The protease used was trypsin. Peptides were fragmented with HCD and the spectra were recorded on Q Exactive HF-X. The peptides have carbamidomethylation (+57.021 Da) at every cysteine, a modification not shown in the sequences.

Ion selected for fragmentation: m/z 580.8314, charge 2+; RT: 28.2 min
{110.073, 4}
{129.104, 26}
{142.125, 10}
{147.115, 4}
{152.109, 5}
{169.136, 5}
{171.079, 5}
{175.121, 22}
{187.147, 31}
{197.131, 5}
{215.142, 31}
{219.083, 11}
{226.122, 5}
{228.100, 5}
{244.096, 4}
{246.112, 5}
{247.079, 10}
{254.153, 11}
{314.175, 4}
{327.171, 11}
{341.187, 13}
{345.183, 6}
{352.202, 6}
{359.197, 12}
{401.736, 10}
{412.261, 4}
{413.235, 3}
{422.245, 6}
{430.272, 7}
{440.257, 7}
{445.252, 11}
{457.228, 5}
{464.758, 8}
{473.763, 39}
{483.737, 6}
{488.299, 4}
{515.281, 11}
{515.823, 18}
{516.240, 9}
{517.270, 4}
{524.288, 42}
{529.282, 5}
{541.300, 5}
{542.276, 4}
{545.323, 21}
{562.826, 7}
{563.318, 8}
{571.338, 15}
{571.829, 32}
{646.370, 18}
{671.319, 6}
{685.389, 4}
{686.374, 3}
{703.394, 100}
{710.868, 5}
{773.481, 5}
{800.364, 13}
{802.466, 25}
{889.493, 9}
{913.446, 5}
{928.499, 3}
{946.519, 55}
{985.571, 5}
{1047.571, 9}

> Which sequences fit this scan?
LTGSVGTGANKR (0.99)

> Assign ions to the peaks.
y7 (703.394) | y10 (946.519) | y11++ (524.288) | y10++ (473.763) | precursor-H2O++ (571.829) | b2 (215.142) | a2 (187.147) | y8 (802.466) | y1 (175.121) | y5 (545.323) | y6 (646.370) | b4-H2O (341.187) | b4 (359.197) | b3-H2O (254.153) | y9++ (445.252) | y8++ (401.736) | y11 (1047.571) | y9 (889.493) | y10-H2O++ (464.758) | b5-H2O (440.257) | y7++ (352.202) | internal TGSV (345.183) | b2-H2O (197.131) | internal TGS-H2O (228.100) | internal TGS (246.112) | y7-H2O (685.389) | y4 (488.299) | y7-NH3 (686.374)

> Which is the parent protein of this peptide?
Peptidoglycan binding domain protein (BN424_mp0035, A0A1Z5AWZ2, Carnobacterium maltaromaticum), residues 58 to 69.

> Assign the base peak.
What appears at m/z 703.394 is y7, namely the last 7 residues (GTGANKR), charge 1+.

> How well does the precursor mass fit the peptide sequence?
Referenced to the computed m/z of 580.8227, the error is +14.9 ppm.